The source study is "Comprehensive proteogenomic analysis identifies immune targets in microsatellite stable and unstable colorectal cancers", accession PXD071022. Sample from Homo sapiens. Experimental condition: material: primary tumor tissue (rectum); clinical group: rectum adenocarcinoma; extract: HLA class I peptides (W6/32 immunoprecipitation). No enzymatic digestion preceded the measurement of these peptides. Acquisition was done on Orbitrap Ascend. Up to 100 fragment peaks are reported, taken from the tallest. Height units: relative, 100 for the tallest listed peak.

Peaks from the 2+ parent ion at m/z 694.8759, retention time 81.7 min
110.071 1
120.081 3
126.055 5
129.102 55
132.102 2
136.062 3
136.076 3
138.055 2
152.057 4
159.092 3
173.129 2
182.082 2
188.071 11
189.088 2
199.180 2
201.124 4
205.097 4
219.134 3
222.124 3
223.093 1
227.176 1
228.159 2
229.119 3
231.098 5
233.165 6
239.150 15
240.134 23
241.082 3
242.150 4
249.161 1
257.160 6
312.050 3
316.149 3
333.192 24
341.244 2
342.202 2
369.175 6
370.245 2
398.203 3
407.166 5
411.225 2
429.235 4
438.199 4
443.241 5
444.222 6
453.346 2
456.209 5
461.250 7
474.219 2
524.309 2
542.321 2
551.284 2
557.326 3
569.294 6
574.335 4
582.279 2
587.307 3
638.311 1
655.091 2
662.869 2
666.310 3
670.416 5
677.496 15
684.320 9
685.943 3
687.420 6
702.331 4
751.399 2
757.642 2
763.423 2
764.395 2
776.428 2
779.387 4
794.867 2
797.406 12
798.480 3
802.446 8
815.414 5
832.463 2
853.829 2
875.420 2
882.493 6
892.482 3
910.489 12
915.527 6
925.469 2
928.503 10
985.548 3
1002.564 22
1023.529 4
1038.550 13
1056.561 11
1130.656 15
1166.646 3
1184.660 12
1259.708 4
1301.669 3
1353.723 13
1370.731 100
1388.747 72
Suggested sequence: EEKSIDLIQKW - 0.99
Precursor mass error: +1.8 ppm | Matched intensity: 45% | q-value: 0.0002 | Protein match: Choline-phosphate cytidylyltransferase A (PCYT1A, P49585) | Species: Homo sapiens
Peak identities: 159.092 -> immonium W | 205.097 -> y1 | 231.098 -> a2 | 241.082 -> b2-H2O | 316.149 -> int(SID) | 333.192 -> y2 | 342.202 -> int(IDL) | 369.175 -> b3-H2O | 370.245 -> int(IQK) | 429.235 -> int(SIDL) | 443.241 -> y3-H2O | 444.222 -> y3-NH3 | 456.209 -> b4-H2O | 461.250 -> y3 | 474.219 -> b4 | 569.294 -> b5-H2O | 574.335 -> y4 | 587.307 -> b5 | 684.320 -> b6-H2O | 687.420 -> y5 | 702.331 -> b6 | 797.406 -> b7-H2O | 802.446 -> y6 | 815.414 -> b7 | 910.489 -> b8-H2O | 915.527 -> y7 | 928.503 -> b8 | 1002.564 -> y8 | 1038.550 -> b9-H2O | 1056.561 -> b9 | 1130.656 -> y9 | 1166.646 -> b10-H2O | 1184.660 -> b10 | 1259.708 -> y10 | 1388.747 -> precursor